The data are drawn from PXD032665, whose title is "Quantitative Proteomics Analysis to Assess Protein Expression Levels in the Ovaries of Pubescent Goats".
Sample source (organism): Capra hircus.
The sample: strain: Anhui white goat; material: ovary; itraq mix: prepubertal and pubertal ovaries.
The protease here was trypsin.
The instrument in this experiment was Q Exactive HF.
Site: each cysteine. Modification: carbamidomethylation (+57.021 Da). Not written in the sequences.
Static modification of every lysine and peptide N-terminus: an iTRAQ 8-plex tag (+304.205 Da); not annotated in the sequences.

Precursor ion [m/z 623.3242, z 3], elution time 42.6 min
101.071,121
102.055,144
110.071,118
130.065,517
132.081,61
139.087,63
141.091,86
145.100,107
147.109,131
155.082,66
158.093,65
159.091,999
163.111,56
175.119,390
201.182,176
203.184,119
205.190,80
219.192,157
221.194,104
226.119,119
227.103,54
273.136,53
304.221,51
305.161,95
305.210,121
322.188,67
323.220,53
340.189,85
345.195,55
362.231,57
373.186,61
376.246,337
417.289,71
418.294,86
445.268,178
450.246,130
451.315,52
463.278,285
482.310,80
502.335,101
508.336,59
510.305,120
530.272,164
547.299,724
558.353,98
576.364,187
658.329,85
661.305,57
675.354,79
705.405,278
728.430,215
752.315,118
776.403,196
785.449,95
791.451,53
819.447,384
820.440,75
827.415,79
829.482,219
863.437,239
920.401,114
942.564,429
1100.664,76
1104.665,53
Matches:
- ASLENWSTQPGAFR: 99%
Modified residues: only the fixed ones | Calculated mass: 1866.9531 Da | Precursor error: -1.3 ppm | Explained intensity: 57% | Backbone bonds with an ion: 12 of 13 | From protein: Aldehyde dehydrogenase family 16 member A1 (ALDH16A1, A0A452FML9) | Position in protein: 88-101 | Taxon: Capra hircus | Neutral mass: 1866.951 Da | Order taken from the database: G11-A12
Peak assignments:
101.071,121 Q immonium
102.055,144 E immonium
110.071,118 none
130.065,517 none
132.081,61 none
139.087,63 none
141.091,86 none
145.100,107 none
147.109,131 none
155.082,66 int PG
158.093,65 y1-NH3
159.091,999 W immonium
163.111,56 none
175.119,390 y1
201.182,176 none
203.184,119 none
205.190,80 none
219.192,157 none
221.194,104 none
226.119,119 int QP
227.103,54 none
273.136,53 none
304.221,51 none
305.161,95 y2-NH3
305.210,121 intact tag
322.188,67 y2
323.220,53 none
340.189,85 none
345.195,55 none
362.231,57 none
373.186,61 int PGAF
376.246,337 b1
417.289,71 none
418.294,86 none
445.268,178 b2-H2O
450.246,130 y4
451.315,52 none
463.278,285 b2
482.310,80 none
502.335,101 none
508.336,59 none
510.305,120 none
530.272,164 y5-NH3
547.299,724 y5
558.353,98 b3-H2O
576.364,187 b3
658.329,85 y6-NH3
661.305,57 none
675.354,79 y6
705.405,278 b4
728.430,215 none
752.315,118 none
776.403,196 y7
785.449,95 none
791.451,53 a5
819.447,384 b5
820.440,75 none
827.415,79 none
829.482,219 none
863.437,239 y8
920.401,114 none
942.564,429 none
1100.664,76 none
1104.665,53 none